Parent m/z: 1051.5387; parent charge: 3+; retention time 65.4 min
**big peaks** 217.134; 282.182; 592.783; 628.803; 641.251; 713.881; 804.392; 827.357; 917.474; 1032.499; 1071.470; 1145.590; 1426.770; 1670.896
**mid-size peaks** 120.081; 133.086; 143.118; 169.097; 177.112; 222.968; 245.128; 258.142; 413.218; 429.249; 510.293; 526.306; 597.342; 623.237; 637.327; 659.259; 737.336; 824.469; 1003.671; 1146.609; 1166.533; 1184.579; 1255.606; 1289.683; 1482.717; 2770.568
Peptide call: TGGAEDGAPAPFIAVQPFPALLDLPMGSDAVK, probability 90%
Modifications: none
Theoretical neutral mass: 3151.5900 Da
Precursor error: +1.4 ppm
Intensity explained: 77%
Bond coverage: 11 of 31
Interpreted peaks:
- y8, 804.392
- y9, 917.474
- y10, 1032.499
- y11, 1145.590
- y14, 1426.770
- y14++, 713.881
- y16, 1670.896
- b8, 659.259
- b10, 827.357
- b12, 1071.470
- b13, 1184.579
- b14, 1255.606
- b16, 1482.717
- b8-H2O, 641.251
- b13-H2O, 1166.533
- AP internal, 169.097
- PF-CO internal, 217.134
- PF internal, 245.128
- PAL internal, 282.182
- PAPF internal, 413.218
- APFI internal, 429.249
- PALLD internal, 510.293
- PAPFI internal, 526.306
- PAPFIA internal, 597.342
- imm. F, 120.081

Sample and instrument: The sample is from Homo sapiens. Cleavage enzyme: trypsin. Fragmentation was carried out by HCD.